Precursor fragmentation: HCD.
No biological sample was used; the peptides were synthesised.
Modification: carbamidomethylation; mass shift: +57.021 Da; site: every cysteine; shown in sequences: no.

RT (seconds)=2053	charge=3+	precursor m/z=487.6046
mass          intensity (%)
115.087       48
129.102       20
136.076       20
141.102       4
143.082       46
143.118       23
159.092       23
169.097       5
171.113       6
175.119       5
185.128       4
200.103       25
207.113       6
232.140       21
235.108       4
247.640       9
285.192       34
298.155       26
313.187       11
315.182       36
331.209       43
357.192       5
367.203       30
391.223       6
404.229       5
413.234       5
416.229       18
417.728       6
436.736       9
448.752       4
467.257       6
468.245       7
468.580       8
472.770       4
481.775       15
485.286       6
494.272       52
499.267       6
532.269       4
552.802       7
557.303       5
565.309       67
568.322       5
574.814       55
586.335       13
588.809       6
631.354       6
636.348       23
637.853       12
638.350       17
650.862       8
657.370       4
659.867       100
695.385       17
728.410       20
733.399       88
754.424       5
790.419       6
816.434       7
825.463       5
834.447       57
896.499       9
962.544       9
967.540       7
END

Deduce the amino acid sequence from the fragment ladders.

Precursor m/z = 487.6046, charge = 3+, neutral mass = 1459.792 Da.

Here is the y series, read from the C-terminus and starting from water plus a proton (19.018):
y1 175.119: +156.101 = R
y2 232.140: +57.021 = G
y3 331.209: +99.069 = V
y4 494.272: +163.063 = Y
y5 565.309: +71.037 = A
y6 636.348: +71.039 = A
y7 733.399: +97.051 = P
y8 834.447: +101.048 = T
y9 962.544: +128.097 = K
How far from the last y ion to MH+? 498.26 = unidentified residues

Take a proton (1.007) as the start and read the b series from the N-terminus:
b2 143.082: +142.075 = a gap consistent with A + A
b3 200.103: +57.021 = G
b4 313.187: +113.084 = L/I
b5 499.267: +186.080 = W
b7 728.410: +229.143 = a gap, perhaps K + T
b8 825.463: +97.053 = P
b9 896.499: +71.036 = A
b10 967.540: +71.041 = A

Result: [142.075 Da]GLWKTPAAYVGR, incomplete where a mass is shown. L is written for L/I.

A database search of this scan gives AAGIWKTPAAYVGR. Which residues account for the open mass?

The gap of 142.075 is AA, calculated 142.074.
The peptide's calculated mass is 1459.794 Da.

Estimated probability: 99%
Fragment assignments: a2 115.09; immonium Y 136.08; internal PA-CO 141.10; b2 143.08; internal GI-CO 143.12; immonium W 159.09; internal PA 169.10; internal GI 171.11; y1 175.12; b3 200.10; internal AY-CO 207.11; y2 232.14; internal AY 235.11; y4^2+ 247.64; a4 285.19; b4 313.19; internal WK 315.18; y3 331.21; internal GIW 357.19; y7^2+ 367.20; b8-H2O^2+ 404.23; b8^2+ 413.23; internal WKT 416.23; y8^2+ 417.73; b9^2+ 448.75; y9-H2O^2+ 472.77; y9^2+ 481.78; internal GIWK 485.29; y4 494.27; b5 499.27; y5 565.31; y10^2+ 574.81; y11^2+ 631.35; y6 636.35; y12-H2O^2+ 650.86; y12^2+ 659.87; y13^2+ 695.39; b7 728.41; y7 733.40; y8-H2O 816.43; b8 825.46; y8 834.45; b9 896.50; y9 962.54; b10 967.54